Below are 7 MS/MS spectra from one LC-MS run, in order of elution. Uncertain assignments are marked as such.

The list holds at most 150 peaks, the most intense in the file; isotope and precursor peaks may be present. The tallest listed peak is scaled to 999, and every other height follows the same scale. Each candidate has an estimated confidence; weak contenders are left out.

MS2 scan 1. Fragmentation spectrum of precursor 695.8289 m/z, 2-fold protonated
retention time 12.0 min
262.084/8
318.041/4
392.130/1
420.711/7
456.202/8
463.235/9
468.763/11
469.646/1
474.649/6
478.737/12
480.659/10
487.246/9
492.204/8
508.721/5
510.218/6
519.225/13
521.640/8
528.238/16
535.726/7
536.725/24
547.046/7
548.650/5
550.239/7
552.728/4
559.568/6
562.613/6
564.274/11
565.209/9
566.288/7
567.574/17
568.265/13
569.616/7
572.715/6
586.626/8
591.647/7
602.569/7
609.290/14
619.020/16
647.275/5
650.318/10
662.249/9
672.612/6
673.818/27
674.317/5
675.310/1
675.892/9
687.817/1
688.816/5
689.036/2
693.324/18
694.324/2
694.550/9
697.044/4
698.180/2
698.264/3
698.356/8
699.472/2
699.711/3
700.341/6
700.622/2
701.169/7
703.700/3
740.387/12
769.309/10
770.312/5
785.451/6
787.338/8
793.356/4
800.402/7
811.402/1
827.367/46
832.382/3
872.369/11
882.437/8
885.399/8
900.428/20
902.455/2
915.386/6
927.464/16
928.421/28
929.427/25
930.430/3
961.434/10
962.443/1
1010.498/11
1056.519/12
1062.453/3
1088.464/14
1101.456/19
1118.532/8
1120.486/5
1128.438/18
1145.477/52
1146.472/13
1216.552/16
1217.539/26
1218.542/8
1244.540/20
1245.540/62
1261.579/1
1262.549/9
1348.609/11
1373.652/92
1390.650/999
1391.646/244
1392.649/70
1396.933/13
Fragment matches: b8-NH3²⁺ = 456.202, y4 = 463.235, b4 = 487.246, b9-H2O²⁺ = 535.726, y5 = 564.274, b5-H2O = 566.288, y6-H2O = 675.310, y6 = 693.324, y6+i = 694.324, b7 = 827.367, a8 = 900.428, b8 = 928.421, b8+i = 929.427, b8+2i = 930.430, y9 = 961.434, y9+i = 962.443, b9 = 1088.464, b10-NH3 = 1128.438, b10 = 1145.477, b10+i = 1146.472, a11 = 1216.552, b11 = 1244.540, precursor = 1390.650, precursor+i = 1391.646, precursor+2i = 1392.649
Top hit: C[+57.0215]LRGPNETC[+57.0215]GVK
Assignment confidence: 90%

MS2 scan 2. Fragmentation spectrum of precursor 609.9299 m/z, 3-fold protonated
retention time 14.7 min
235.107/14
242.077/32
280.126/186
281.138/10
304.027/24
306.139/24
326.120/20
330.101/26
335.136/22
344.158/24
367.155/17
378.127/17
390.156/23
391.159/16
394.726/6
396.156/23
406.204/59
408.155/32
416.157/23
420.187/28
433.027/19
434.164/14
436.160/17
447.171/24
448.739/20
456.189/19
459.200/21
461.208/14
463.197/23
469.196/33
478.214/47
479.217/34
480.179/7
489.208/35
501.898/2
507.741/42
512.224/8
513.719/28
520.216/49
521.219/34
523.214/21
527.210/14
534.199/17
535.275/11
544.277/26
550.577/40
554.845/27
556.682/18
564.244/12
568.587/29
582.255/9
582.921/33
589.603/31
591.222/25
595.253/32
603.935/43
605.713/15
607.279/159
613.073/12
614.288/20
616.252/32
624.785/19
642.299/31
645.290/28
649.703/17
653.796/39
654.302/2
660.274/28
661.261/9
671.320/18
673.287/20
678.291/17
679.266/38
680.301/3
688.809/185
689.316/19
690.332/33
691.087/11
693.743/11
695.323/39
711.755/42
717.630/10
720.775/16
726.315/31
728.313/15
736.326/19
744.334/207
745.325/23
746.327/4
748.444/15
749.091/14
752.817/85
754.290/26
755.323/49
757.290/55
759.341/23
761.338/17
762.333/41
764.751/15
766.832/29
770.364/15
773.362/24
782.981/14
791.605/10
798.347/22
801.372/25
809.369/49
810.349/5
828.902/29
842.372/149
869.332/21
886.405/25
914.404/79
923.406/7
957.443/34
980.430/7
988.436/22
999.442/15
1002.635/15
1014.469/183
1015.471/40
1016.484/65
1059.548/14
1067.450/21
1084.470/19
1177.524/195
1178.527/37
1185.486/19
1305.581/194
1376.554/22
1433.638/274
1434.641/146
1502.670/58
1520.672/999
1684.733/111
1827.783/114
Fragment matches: internal-AY = 235.107, a2 = 280.126, internal-YGN = 335.136, a3 = 367.155, y4 = 406.204, b4-H2O = 434.164, y10²⁺ = 507.741, b5 = 523.214, precursor-H2O³⁺ = 603.935, y6 = 607.279, y12²⁺ = 624.785, y14-NH3²⁺ = 680.301, y14²⁺ = 688.809, y14²⁺+i = 689.316, y7-H2O = 726.315, y7 = 744.334, b15²⁺ = 755.323, y17²⁺ = 842.372, precursor²⁺ = 914.404, y9 = 957.443, y10 = 1014.469, y10+i = 1015.471, b11-NH3 = 1067.450, b11 = 1084.470, y11 = 1177.524, y11+i = 1178.527, y13 = 1305.581, y15 = 1433.638, y15+i = 1434.641, y16-H2O = 1502.670, y16 = 1520.672, precursor = 1827.783
Top hit: [+57.0215]-SYSGAGAYGNVHSNSGSR
Assignment confidence: 85%

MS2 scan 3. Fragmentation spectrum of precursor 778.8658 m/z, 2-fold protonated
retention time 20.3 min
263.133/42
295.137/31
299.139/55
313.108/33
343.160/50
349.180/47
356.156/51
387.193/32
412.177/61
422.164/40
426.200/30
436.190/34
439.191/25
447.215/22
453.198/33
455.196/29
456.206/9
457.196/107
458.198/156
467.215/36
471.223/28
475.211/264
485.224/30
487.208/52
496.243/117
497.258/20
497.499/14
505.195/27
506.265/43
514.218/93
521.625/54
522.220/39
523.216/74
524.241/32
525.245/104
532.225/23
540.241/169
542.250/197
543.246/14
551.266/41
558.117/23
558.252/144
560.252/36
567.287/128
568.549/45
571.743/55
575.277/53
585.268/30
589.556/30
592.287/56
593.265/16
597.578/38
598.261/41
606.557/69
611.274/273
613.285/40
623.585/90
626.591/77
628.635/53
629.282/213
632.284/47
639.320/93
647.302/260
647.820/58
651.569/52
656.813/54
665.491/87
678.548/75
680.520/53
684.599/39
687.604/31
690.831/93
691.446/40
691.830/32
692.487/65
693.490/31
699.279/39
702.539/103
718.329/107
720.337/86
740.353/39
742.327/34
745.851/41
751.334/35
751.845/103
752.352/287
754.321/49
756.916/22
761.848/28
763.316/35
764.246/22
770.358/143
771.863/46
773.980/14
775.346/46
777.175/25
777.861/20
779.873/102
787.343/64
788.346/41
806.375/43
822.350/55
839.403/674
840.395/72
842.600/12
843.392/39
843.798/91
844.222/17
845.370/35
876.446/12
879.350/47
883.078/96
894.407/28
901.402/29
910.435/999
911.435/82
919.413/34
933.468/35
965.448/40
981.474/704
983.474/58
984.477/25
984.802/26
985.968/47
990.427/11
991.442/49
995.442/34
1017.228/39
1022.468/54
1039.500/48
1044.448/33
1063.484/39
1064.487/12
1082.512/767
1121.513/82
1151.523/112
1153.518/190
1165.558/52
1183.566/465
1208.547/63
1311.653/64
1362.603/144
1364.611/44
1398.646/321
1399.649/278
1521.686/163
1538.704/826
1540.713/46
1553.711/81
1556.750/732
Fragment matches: y3 = 349.180, b4-H2O = 356.156, y9-NH3²⁺ = 447.215, b5-H2O = 457.196, b5 = 475.211, y4 = 496.243, b6-H2O = 558.252, y5 = 567.287, y12²⁺ = 592.287, b7-H2O = 629.282, b7 = 647.302, y14-H2O²⁺ = 690.831, b8 = 718.329, y7 = 752.352, precursor-NH3²⁺ = 770.358, b9-H2O = 787.343, b9-H2O+i = 788.346, y8 = 839.403, b10-H2O = 901.402, y9 = 910.435, y9+i = 911.435, b10 = 919.413, y10 = 981.474, b11 = 990.427, b12-NH3 = 1044.448, y11 = 1082.512, y12-H2O = 1165.558, y12 = 1183.566, b13 = 1208.547, y13 = 1311.653, b15-H2O = 1364.611, y14 = 1398.646, y14+i = 1399.649
Top hit: SASQTTAASNAAFSSR
Assignment confidence: 99%

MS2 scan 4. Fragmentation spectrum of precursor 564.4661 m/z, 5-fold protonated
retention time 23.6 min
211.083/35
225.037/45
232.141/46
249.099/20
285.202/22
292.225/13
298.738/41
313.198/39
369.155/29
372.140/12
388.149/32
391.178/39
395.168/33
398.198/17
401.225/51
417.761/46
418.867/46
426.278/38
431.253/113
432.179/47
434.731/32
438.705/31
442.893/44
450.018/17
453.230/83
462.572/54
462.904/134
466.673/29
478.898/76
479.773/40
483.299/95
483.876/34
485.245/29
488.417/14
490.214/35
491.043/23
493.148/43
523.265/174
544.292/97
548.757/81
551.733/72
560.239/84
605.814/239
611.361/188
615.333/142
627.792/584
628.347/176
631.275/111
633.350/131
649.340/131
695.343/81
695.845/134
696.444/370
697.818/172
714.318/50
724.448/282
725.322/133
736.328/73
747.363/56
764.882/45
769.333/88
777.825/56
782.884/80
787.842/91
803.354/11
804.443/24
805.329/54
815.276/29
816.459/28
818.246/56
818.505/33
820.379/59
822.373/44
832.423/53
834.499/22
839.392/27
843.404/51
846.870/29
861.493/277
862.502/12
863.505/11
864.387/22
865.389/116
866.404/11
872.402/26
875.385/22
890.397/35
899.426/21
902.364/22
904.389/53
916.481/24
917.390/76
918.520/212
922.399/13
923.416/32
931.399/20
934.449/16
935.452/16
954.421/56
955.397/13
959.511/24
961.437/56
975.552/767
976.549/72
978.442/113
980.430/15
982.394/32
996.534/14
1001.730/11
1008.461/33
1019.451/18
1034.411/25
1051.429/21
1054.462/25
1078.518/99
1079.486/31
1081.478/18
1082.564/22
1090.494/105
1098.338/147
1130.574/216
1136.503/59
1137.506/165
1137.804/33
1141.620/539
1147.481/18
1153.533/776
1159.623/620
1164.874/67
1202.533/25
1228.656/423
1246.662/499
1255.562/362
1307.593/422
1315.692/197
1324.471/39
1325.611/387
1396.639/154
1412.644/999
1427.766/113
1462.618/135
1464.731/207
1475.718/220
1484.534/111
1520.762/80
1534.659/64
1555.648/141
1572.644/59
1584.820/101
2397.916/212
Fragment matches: y2 = 232.141, a2 = 285.202, b2 = 313.198, y11³⁺ = 418.867, b3 = 426.278, b7²⁺ = 431.253, b9-NH3²⁺ = 479.773, b4 = 483.299, y4 = 523.265, y9²⁺ = 548.757, b5 = 611.361, b12-NH3²⁺ = 615.333, y11²⁺ = 627.792, b13-NH3²⁺ = 695.343, b13-NH3²⁺+i = 695.845, a6 = 696.444, y13-H2O²⁺ = 697.818, b6 = 724.448, y6 = 725.322, b14²⁺ = 747.363, y14-H2O²⁺ = 777.825, b15²⁺ = 782.884, b7 = 861.493, b7+i = 862.502, b7+2i = 863.505, y7-NH3 = 864.387, b8 = 918.520, y17²⁺ = 922.399, b9 = 975.552, b9+i = 976.549, y8-NH3 = 978.442, y9-H2O = 1078.518, y9-NH3 = 1079.486, y10-NH3 = 1136.503, b11-H2O = 1141.620, y10 = 1153.533, b11 = 1159.623, b12-H2O = 1228.656, b12 = 1246.662, y12-H2O = 1307.593, y12 = 1325.611, y13 = 1412.644, b14-H2O = 1475.718, y14-NH3 = 1555.648
Top hit: [+57.0215]-RVLGQLHGGPSSC[+57.0215]SATGTNRSDQYGR
Assignment confidence: 75%

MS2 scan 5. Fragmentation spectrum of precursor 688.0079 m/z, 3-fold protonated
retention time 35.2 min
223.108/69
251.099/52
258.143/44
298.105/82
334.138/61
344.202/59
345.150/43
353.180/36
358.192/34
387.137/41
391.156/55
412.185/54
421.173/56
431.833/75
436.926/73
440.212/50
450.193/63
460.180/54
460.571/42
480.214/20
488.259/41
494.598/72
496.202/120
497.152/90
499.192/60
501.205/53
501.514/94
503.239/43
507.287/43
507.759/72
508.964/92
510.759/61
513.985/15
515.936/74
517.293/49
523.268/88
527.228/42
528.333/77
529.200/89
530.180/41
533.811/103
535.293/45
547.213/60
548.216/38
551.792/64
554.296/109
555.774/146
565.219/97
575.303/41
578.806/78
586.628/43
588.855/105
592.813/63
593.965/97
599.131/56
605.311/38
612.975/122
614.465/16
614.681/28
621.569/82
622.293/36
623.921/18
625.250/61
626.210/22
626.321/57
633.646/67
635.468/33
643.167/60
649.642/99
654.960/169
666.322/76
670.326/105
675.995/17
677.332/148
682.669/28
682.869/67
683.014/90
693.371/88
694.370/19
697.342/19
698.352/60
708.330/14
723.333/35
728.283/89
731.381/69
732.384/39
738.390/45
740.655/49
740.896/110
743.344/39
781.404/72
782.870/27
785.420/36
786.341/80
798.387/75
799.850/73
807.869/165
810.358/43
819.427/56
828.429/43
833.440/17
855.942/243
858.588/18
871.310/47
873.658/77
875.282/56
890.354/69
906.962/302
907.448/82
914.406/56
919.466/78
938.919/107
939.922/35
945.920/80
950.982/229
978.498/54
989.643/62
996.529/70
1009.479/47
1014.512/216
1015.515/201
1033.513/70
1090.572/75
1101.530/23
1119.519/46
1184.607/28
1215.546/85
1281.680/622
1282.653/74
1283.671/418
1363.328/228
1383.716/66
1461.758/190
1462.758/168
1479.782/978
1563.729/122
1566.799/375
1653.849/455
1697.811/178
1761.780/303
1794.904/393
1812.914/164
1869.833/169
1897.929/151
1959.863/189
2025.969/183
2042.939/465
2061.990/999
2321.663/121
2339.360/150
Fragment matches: a2 = 223.108, b2 = 251.099, internal-GIS = 258.143, b3-H2O = 334.138, internal-PTPG = 353.180, b4-H2O = 391.156, internal-PHSTG = 480.214, b5 = 496.202, y10²⁺ = 507.759, y5-H2O = 517.293, b6-H2O = 565.219, y6-NH3 = 575.303, y12²⁺ = 592.813, y20³⁺ = 633.646, y14-H2O²⁺ = 682.869, y7 = 693.371, y7+i = 694.370, y15-H2O²⁺ = 731.381, y18²⁺ = 855.942, y10 = 1014.512, y10+i = 1015.515, y12 = 1184.607, y13 = 1281.680, y15-H2O = 1461.758, y15-H2O+i = 1462.758, y15 = 1479.782, y16 = 1566.799, y17 = 1653.849, y19-NH3 = 1794.904, precursor = 2061.990
Top hit: YSTGSSPTPGIPHSTGISTSK
Assignment confidence: 90%

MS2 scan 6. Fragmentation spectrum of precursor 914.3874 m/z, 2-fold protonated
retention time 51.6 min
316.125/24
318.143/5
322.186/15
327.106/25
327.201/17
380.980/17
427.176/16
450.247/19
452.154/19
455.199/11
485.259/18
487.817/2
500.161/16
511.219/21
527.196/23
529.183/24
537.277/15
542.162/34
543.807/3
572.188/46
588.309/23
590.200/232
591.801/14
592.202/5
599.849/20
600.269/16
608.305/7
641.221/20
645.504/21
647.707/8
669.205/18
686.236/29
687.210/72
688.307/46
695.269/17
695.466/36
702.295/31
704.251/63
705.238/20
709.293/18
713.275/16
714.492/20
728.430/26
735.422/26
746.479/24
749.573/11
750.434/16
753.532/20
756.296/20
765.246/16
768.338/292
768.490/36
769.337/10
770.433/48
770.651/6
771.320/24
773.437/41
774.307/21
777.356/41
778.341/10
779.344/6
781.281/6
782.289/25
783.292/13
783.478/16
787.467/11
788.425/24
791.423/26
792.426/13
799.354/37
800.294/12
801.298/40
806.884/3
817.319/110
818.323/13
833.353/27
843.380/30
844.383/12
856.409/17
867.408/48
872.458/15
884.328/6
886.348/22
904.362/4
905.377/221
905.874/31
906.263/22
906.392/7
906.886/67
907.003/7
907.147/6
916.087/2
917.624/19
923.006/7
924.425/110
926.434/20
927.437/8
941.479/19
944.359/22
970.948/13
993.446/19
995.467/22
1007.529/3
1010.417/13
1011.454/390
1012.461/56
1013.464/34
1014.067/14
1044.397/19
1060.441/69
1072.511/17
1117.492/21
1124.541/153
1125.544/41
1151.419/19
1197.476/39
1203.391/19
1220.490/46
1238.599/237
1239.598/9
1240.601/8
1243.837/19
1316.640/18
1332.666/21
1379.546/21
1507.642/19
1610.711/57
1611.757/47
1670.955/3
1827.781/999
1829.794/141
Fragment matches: internal-PW[+31.9898] = 316.125, y2 = 322.186, y3 = 450.247, y4 = 537.277, b5-H2O = 572.188, b5 = 590.200, y5 = 608.305, b6-H2O = 686.236, b6-NH3 = 687.210, b6 = 704.251, y6 = 768.338, y6+i = 769.337, y13²⁺ = 777.356, b7-NH3 = 800.294, b7 = 817.319, b7+i = 818.323, y7 = 867.408, b8-H2O = 886.348, b8 = 904.362, precursor-H2O²⁺ = 905.377, precursor-H2O²⁺+i = 905.874, y8 = 924.425, b9-NH3 = 944.359, y9-H2O = 993.446, y9 = 1011.454, y9+i = 1012.461, y9+2i = 1013.464, b10 = 1060.441, y10 = 1124.541, y10+i = 1125.544, b11 = 1220.490, y11 = 1238.599, y11+i = 1239.598, y11+2i = 1240.601, y14 = 1610.711, precursor = 1827.781
Top hit: C[+57.0215]GGPW[+31.9898]NISGVC[+57.0215]ASQFR
Assignment confidence: 90%

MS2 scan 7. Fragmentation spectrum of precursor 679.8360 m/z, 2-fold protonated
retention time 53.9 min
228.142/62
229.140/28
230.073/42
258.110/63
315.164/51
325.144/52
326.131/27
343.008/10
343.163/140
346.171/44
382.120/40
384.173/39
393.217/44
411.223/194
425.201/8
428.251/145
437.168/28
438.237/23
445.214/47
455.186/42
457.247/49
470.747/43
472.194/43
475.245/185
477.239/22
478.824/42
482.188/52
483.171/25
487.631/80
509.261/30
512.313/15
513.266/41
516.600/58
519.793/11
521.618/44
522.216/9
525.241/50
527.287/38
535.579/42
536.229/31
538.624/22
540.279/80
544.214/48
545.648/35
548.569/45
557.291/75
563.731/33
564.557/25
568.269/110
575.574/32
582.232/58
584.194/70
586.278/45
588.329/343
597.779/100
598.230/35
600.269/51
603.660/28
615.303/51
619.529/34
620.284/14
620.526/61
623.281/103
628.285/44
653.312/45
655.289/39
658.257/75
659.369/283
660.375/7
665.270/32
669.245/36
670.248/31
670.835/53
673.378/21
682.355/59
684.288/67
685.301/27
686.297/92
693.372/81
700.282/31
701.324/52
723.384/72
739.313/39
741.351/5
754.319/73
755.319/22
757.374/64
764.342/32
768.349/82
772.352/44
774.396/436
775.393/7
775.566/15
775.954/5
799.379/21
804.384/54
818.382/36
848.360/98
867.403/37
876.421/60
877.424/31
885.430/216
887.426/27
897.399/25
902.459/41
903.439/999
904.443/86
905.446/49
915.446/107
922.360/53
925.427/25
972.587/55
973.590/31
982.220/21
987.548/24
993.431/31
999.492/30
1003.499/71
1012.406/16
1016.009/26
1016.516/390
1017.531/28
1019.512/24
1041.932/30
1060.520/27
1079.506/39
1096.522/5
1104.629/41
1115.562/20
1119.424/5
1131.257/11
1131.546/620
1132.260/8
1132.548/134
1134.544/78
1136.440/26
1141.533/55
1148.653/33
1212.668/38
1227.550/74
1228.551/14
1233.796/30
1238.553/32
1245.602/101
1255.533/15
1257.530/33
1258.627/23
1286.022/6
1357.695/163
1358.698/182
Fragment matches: a3 = 315.164, b3-H2O = 325.144, b3-NH3 = 326.131, b3 = 343.163, b4-H2O = 438.237, y4 = 475.245, b5-NH3 = 568.269, y5 = 588.329, y6 = 659.369, y6+i = 660.375, precursor-H2O²⁺ = 670.835, b7-NH3 = 754.319, b7-NH3+i = 755.319, y7-NH3 = 757.374, y7 = 774.396, y7+i = 775.393, b8-NH3 = 867.403, y8-H2O = 885.430, y8 = 903.439, y8+i = 904.443, y8+2i = 905.446, y9-NH3 = 999.492, y9 = 1016.516, y10 = 1131.546, y10+i = 1132.548, b10 = 1141.533, y11 = 1245.602
Top hit: LNDLEDALQ[+0.9840]QAK
Assignment confidence: 55%
Close rivals: LNDLEDALQQ[+0.9840]AK 45%
Same sequence; the site is what is uncertain.

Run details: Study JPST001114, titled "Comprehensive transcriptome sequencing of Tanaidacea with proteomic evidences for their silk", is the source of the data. The sample was prepared from Zeuxo ezoensis. Transcriptomes of 23 tanaidacean crustaceans were sequenced to find silk genes, and the silk of Zeuxo ezoensis was analysed by proteomics to confirm the silk proteins. The MS part consists of one blank and five silk protein samples. Silk dissolved in 6 M guanidine hydrochloride, digested; 200 ng peptides analysed by LC-MS/MS on a timsTOF Pro. Enzyme: trypsin. Instrument: timsTOF Pro.